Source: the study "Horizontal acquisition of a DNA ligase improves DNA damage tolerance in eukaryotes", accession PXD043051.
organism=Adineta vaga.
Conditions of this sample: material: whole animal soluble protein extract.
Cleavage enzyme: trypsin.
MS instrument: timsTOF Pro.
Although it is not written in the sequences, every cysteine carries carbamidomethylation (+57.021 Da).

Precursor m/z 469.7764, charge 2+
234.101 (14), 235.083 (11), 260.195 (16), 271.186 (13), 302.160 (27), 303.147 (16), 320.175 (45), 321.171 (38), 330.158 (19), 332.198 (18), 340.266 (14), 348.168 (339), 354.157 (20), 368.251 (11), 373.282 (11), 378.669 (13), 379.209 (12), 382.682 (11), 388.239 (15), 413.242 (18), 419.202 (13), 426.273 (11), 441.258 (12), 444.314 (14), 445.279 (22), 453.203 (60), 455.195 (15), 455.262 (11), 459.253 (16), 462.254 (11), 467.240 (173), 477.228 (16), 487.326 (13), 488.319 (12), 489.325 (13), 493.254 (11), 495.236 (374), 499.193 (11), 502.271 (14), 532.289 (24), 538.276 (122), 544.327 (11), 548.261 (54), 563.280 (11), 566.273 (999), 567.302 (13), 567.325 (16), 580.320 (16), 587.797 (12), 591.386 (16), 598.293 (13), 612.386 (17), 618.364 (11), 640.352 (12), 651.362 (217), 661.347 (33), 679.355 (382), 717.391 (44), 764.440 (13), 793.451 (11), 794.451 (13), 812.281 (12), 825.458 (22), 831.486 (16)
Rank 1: LD[Dehydrated]HFAIIK [0.85]
PTMs: dehydration on D2; Error: -0.3 ppm; Bond coverage: 5 of 7; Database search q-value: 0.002; Stretches of unproven order: D2-H3, I7-K8
Ion assignments:
234.101 14 ?
235.083 11 D[Dehydrated]H internal
260.195 16 y2
271.186 13 ?
302.160 27 ?
303.147 16 ?
320.175 45 a3
321.171 38 ?
330.158 19 b3-18
332.198 18 FAI internal
340.266 14 ?
348.168 339 b3
354.157 20 ?
368.251 11 ?
373.282 11 y3
378.669 13 ?
379.209 12 ?
382.682 11 ?
388.239 15 ?
413.242 18 y7^2+
419.202 13 ?
426.273 11 ?
441.258 12 ?
444.314 14 y4
445.279 22 FAII internal
453.203 60 ?
455.195 15 ?
455.262 11 ?
459.253 16 ?
462.254 11 ?
467.240 173 a4
477.228 16 b4-18
487.326 13 ?
488.319 12 ?
489.325 13 ?
493.254 11 ?
495.236 374 b4
499.193 11 ?
502.271 14 ?
532.289 24 ?
538.276 122 a5
544.327 11 ?
548.261 54 b5-18
563.280 11 ?
566.273 999 b5
567.302 13 ?
567.325 16 ?
580.320 16 ?
587.797 12 ?
591.386 16 y5
598.293 13 ?
612.386 17 ?
618.364 11 ?
640.352 12 ?
651.362 217 a6
661.347 33 b6-18
679.355 382 b6
717.391 44 ?
764.440 13 ?
793.451 11 ?
794.451 13 ?
812.281 12 ?
825.458 22 y7
831.486 16 ?